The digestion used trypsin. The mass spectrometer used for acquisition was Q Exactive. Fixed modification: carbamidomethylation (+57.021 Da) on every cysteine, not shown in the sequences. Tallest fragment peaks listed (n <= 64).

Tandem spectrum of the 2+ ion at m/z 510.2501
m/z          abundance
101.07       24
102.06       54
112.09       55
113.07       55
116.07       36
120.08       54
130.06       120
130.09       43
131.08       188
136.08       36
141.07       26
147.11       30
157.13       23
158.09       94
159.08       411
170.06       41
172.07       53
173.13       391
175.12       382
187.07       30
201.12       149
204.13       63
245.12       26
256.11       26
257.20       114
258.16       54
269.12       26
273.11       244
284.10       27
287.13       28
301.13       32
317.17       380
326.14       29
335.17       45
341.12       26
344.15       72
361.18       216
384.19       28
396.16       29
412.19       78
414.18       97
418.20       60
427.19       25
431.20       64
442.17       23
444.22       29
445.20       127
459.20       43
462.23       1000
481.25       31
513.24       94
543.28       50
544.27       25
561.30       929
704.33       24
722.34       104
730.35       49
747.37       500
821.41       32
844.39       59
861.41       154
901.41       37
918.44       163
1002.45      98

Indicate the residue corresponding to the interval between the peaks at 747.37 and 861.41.
The observed gap, 114.04, agrees with the residue mass of asparagine (N), 114.04.

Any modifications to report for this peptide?
Nope.

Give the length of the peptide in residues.
The peptide has 9 residues.

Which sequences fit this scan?
  TGNWVTGER 0.99

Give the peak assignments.
E immonium at 102.06, R-NH3 immonium at 112.09, a2 at 131.08, b2-H2O at 141.07, y1-NH3 at 158.09, b2 at 159.08, int. GN at 172.07, int. VT-CO at 173.13, y1 at 175.12, int. GE at 187.07, int. VT at 201.12, a3 at 245.12, b3 at 273.11, y2-NH3 at 287.13, int. NW at 301.13, y3-NH3 at 344.15, y3 at 361.18, a4 at 431.20, b4-NH3 at 442.17, y4-H2O at 444.22, y4-NH3 at 445.20, b4 at 459.20, y4 at 462.23, y5-H2O at 543.28, y5-NH3 at 544.27, y5 at 561.30, y6-NH3 at 730.35, y6 at 747.37, y7-NH3 at 844.39, y7 at 861.41, y8-NH3 at 901.41, y8 at 918.44

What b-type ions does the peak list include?
b2, b3 and b4.